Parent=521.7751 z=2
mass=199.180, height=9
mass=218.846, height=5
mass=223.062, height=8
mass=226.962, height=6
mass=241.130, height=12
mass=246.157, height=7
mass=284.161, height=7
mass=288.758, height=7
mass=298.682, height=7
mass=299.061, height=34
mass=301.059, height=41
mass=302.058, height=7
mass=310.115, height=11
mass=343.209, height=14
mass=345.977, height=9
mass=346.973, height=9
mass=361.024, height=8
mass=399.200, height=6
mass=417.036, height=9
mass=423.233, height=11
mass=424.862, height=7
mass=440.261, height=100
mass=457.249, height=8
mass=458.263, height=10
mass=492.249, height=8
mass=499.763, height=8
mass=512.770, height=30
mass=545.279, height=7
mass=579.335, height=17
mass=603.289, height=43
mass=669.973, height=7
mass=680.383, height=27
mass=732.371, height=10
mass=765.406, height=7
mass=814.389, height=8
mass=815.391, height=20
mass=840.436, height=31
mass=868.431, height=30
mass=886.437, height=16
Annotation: {"y2": 246.16, "y5²⁺": 298.68, "y3": 343.21, "b7²⁺": 399.20, "y4-NH3": 423.23, "y4": 440.26, "y8-H2O²⁺": 457.25, "parent-H2O²⁺": 512.77, "y5-NH3": 579.34, "b5": 603.29, "y6-NH3": 680.38, "a8": 840.44, "b8": 868.43}
Candidate: (-17.03)-QSFTRPPAR
Posterior probability: 0.99
Calculated monoisotopic mass: 1041.5356 Da
Protein match: DNA topoisomerase 1 (topA, Q8KGB3)
Location: 475-483
Order not fixed by the main ion series: Q1-T4

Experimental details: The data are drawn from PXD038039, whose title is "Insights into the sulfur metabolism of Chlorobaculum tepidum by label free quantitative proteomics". The sample under study is from Chlorobaculum tepidum TLS. Sample details: material: whole cell lysate; time: 20 hours post incubation. Digestion of the proteins employed trypsin. Dissociation method: HCD.